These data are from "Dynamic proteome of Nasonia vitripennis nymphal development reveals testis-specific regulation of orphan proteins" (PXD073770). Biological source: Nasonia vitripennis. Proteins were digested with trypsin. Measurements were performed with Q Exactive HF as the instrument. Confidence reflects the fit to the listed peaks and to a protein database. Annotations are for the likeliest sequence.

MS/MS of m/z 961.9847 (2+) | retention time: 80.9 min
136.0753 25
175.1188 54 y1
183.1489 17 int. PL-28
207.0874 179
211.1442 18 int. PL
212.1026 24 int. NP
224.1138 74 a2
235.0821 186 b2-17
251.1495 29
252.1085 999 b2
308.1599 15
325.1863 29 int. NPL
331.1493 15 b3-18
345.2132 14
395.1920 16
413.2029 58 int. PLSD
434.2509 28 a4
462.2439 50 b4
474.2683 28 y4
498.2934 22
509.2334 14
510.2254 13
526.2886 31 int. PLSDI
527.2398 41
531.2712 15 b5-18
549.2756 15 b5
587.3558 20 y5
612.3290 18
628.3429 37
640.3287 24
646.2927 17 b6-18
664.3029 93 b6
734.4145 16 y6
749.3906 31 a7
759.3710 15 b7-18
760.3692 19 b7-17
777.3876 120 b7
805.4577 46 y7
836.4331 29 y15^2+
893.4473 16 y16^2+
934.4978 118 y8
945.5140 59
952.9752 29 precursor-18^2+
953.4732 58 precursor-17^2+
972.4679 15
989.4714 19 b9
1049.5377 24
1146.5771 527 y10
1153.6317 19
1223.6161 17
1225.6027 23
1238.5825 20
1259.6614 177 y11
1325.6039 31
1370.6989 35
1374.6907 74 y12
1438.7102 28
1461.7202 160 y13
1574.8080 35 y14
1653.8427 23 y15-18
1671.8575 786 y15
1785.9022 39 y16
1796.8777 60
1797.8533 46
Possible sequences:
1) HNPLSDIPDEAFLGLER, probability 0.99
Molecular formula: C85H131N23O28
Calculated mass: 1921.9534 Da
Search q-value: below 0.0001
Observed mass: 1921.955 Da
Stretches of unproven order: P8-D9, G14-E16